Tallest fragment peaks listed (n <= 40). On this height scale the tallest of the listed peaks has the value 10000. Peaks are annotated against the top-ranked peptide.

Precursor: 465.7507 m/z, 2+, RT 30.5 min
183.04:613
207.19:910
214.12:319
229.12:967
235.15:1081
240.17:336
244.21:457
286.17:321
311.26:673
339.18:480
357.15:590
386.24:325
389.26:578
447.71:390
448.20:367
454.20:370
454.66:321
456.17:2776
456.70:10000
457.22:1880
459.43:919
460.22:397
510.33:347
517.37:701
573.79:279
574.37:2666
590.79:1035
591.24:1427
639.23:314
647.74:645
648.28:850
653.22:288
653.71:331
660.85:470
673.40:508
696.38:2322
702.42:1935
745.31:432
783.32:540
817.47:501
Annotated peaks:
ion	m/z
y3	389.26
y5	517.37
y6	574.37
y8	702.42
y9	817.47
b2	229.12
b3	286.17
b4	357.15
b4-H2O	339.18
a5	386.24
precursor-H2O++	456.70
What it could be:
- LDGAGGATLR (high, 99%)
Elemental formula: C38H67N13O14 | Precursor mass error: -6.7 ppm | Explained intensity: 47% | Protein: ABC transporter domain-containing protein (AB1Y20_022563, A0AB34JHY1) | Residues: 619-628 | Observed mass: 929.487 Da | Residues whose order the peaks leave open: G6-A7, T8-R10

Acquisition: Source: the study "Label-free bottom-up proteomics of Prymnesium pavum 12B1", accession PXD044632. The biological material was derived from Prymnesium parvum. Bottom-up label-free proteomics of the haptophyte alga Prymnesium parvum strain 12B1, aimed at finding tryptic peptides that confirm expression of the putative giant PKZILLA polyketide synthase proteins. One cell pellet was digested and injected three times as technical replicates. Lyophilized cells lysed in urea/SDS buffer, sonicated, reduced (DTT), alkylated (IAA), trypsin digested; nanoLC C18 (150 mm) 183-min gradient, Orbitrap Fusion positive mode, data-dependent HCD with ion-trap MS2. Recorded for this sample: strain: 12B1; material: lyophilized cell pellet; extract: tryptic peptides (urea/SDS lysate). Cleavage enzyme: trypsin. Note that the data were acquired on Orbitrap Fusion with CID fragmentation. Fragment m/z values are accurate only to about 0.5.